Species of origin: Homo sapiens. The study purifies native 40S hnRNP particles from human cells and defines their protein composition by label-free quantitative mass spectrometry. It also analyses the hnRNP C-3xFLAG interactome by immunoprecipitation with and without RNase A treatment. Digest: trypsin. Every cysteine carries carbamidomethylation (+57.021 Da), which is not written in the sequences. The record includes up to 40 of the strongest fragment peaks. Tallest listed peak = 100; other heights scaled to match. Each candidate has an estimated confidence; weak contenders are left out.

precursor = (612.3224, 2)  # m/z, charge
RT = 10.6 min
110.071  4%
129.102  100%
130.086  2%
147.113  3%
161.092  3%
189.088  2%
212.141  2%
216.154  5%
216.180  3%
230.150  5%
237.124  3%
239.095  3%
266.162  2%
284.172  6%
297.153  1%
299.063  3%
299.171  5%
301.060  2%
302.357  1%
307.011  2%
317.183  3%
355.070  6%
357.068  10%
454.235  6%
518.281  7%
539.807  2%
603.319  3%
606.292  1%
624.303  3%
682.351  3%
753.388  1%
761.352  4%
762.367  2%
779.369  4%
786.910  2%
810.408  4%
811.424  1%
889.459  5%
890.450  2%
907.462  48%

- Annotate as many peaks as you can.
  y1 147.113
y2 284.172
y6 682.351
y7 753.388
y8 810.408
y9 907.462
y9^2+ 454.235
y10^2+ 518.281
b2 189.088
b3 317.183
b9 811.424
y1-H2O 129.102
y1-NH3 130.086
y2-H2O 266.162
y9-H2O 889.459
b3-H2O 299.171
a2 161.092
parent-H2O^2+ 603.319
imm H 110.071

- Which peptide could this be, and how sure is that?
  STKPGAAPTEHK (prob. 99%)

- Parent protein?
  Cell cycle and apoptosis regulator protein 2 (CCAR2, Q8N163), residues 789 to 800.

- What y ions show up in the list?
  y1, y2, y6, y7, y8, y9 and y10.

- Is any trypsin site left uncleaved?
  Zero missed sites.